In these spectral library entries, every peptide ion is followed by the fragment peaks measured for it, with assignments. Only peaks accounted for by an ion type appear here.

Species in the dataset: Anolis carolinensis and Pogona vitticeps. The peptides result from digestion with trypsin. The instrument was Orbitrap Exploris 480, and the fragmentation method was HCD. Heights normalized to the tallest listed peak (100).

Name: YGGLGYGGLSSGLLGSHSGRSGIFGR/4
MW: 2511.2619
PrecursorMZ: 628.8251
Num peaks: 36
120.08 7 imm. F
136.08 60 imm. Y
143.12 13 internal GL-CO
171.11 7 internal GL
175.12 6 y1
193.10 24 a2
221.09 19 b2
228.13 12 internal GGL
278.11 50 b3
335.14 5 internal GYGG
363.20 17 a4
391.20 4 b4
420.23 17 a5
444.24 9 y13+++
448.22 5 b5
468.76 5 y9++
537.28 10 y10++
558.96 11 y17+++
580.81 6 y11++
609.31 74 y12++
615.67 8 y19+++
634.67 10 y20+++
657.33 5 y13-NH3++
665.85 46 y13++
689.03 5 y21+++
708.04 7 y22+++
722.39 13 y14++
750.91 51 y15++
794.43 48 y16++
828.94 8 y17-H2O++
829.43 11 y17-NH3++
837.94 100 y17++
894.49 7 y18++
942.99 5 y20-NH3++
951.50 49 y20++
1061.55 6 y22++
Assignment confidence: very high, 99%

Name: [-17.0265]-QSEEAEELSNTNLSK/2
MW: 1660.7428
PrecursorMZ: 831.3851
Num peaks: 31
129.10 32 y1-H2O
147.11 12 y1
171.08 100 a2
201.09 21 internal EA
234.15 33 y2
241.08 32 internal EE-H2O
259.09 38 internal EE
300.12 21 a3
310.11 22 b3-H2O
312.12 21 internal EEA-H2O
328.12 37 b3
330.13 29 internal EEA
347.23 11 y3
439.15 15 b4-H2O
457.16 69 b4
461.27 16 y4
510.18 13 b5-H2O
528.19 46 b5
562.33 17 y5
657.23 26 b6
659.33 11 y6-NH3
676.37 24 y6
745.38 11 y7-H2O
746.37 12 y7-NH3
763.40 86 y7
876.48 56 y8
987.51 13 y9-H2O
1005.52 60 y9
1116.56 17 y10-H2O
1134.57 51 y10
1205.60 29 y11
Assignment confidence: very high, 98%

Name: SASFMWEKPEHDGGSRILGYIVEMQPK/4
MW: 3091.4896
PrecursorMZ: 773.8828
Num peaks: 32
110.07 20 imm. H
120.08 36 imm. F
129.10 100 y1-H2O
131.08 73 a2
136.08 22 imm. Y
147.11 14 y1
159.08 43 b2
159.09 23 imm. W
207.11 24 internal SF-CO
226.16 21 y2-H2O
228.10 21 b3-H2O
235.11 20 internal SF
244.17 83 y2
246.11 24 b3
316.13 13 internal WE
375.17 19 b4-H2O
633.99 15 y17+++
709.36 30 y19+++
731.38 15 y6
752.05 32 y20+++
795.08 15 y21+++
824.45 29 y15++
857.11 55 y22+++
881.97 17 y16++
900.78 49 y23+++
941.98 11 y17-NH3++
949.80 17 y24+++
978.82 44 y25+++
1063.55 94 y19++
1125.03 11 b20++
1181.59 13 b21++
1192.12 12 y21++
Assignment confidence: very high, 99%

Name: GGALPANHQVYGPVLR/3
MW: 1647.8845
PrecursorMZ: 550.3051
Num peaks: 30
110.07 14 imm. H
136.08 11 imm. Y
141.10 8 internal PA-CO
169.10 11 internal PA
175.12 15 y1
186.09 59 b3
224.11 6 internal NH-CO
252.11 11 internal NH
254.15 7 internal GPV
266.12 7 internal HQ
271.18 27 y5++
283.14 13 internal PAN
420.20 11 internal PANH
484.32 11 y4
534.80 16 y9++
541.34 33 y5
548.26 13 internal PANHQ
583.31 6 y10-NH3++
591.82 9 y10++
592.33 10 y10++ 13C
618.83 7 y11-NH3++
627.35 7 y11++
647.33 14 internal PANHQV
667.36 25 y12-NH3++
675.87 100 y12++
704.41 48 y6
732.42 6 y13++
803.48 46 y7
931.54 31 y8
1068.60 11 y9
Assignment confidence: very high, 99%